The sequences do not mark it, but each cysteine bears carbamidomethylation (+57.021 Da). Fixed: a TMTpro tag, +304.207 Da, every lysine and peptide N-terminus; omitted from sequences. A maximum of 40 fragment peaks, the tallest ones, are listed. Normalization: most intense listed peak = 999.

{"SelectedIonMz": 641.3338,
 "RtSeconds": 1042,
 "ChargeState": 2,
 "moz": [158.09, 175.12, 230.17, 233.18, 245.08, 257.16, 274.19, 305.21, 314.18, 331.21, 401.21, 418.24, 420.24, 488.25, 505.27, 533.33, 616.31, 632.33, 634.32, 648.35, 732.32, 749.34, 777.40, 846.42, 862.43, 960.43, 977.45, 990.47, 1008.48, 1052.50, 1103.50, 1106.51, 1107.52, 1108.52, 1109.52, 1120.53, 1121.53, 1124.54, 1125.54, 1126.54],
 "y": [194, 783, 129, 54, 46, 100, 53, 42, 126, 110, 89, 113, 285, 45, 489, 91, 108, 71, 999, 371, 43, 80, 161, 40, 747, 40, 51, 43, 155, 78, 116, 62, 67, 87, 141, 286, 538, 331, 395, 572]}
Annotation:
y1 175.12
y2 274.19
y3 331.21
y4 418.24
y5 505.27
y6 634.32
y7 749.34
y8 862.43
b1 420.24
b2 533.33
b3 648.35
b4 777.40
b7 1008.48
y1-NH3 158.09
y2-NH3 257.16
y3-NH3 314.18
y4-NH3 401.21
y5-NH3 488.25
y6-H2O 616.31
y7-NH3 732.32
b5-H2O 846.42
b7-H2O 990.47
p-H2O++ 632.33
internal-DE 245.08
tag ion 305.21
Likeliest peptide: DLDESSGVR (confidence 0.99)
Modified residues: only the fixed ones
Calculated monoisotopic mass: 1280.6533 Da
Error: -0.2 ppm
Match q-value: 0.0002

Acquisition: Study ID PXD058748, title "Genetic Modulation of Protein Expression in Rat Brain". Species: Rattus norvegicus. Digest: trypsin. Acquisition details: instrument Orbitrap Fusion, fragmentation HCD.